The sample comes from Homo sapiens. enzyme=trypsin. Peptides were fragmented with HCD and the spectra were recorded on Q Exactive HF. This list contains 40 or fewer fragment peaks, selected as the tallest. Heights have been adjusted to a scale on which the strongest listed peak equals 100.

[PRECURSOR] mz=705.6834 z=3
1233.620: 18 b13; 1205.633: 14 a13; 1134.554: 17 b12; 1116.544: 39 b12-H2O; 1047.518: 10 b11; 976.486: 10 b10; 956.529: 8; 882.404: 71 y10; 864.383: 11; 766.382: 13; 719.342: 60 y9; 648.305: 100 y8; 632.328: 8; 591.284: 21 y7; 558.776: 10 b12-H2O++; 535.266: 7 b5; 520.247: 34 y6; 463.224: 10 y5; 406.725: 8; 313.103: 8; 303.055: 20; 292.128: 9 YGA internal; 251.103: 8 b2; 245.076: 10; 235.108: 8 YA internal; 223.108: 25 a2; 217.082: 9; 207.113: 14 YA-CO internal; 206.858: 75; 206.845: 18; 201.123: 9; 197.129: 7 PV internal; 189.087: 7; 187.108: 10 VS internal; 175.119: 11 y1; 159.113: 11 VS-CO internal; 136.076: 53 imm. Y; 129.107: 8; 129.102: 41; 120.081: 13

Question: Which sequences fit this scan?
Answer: SYGARPVSSAASVYAGAGGSGSR, probability 99%

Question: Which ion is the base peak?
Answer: Ion: y8. m/z: 648.305. Corresponds to the last 8 residues (GAGGSGSR), charge 1+.

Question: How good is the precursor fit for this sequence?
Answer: Error +6.7 ppm vs. calculated m/z 705.6786.